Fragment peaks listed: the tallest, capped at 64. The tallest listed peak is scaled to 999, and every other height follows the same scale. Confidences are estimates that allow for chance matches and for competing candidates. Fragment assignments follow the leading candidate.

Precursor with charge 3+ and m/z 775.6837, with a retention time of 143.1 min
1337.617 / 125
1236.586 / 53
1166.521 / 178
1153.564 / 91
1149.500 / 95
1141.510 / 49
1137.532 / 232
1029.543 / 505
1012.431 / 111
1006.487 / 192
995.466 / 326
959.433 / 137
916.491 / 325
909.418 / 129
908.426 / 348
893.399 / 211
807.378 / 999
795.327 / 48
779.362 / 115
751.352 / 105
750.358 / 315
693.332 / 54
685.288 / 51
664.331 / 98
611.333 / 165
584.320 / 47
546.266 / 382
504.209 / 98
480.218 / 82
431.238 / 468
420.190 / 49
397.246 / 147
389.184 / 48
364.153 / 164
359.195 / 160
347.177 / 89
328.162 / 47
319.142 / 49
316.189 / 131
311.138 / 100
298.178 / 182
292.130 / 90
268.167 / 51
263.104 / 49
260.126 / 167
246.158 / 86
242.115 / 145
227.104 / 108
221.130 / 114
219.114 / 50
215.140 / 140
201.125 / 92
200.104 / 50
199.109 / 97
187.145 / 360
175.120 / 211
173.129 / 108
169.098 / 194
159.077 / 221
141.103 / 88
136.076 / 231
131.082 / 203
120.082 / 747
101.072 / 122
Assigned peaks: y1 175.120, y2 246.158, y4 431.238, y5 546.266, y6 693.332, y7 750.358, y8 807.378, y9 908.426, y10 995.466, y12 1166.521, b2 159.077, b3 260.126, b6 685.288, y12-NH3 1149.500, y17-H2O++ 893.399, b3-H2O 242.115, b4-H2O 389.184, b5-H2O 504.209, b7-H2O 795.327, b10-H2O 1141.510, a2 131.082, int. QA 200.104, int. AF 219.114, int. FD 263.104, int. YQ 292.130, int. FGN 319.142, int. QQA 328.162, int. TFD 364.153, int. YQQ 420.190, immonium Q 101.072, immonium F 120.082, immonium Y 136.076
Candidate: SATFDYQQAFGNSTGGFDGQAR
Match confidence: 0.99
Competing matches: none
Modified residues: none
Formula: C100H141N29O36
Matched intensity: 58%
Species: Homo sapiens
Residues whose order the peaks leave open: S1-A2, F4-Y6, Q7-F10, G11-N12, G19-Q20

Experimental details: Sample from Homo sapiens. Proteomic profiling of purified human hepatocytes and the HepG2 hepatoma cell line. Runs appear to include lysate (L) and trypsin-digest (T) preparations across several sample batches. Experimental condition: method: Q Exactive, LC-MS/MS. Method used for fragmentation: HCD.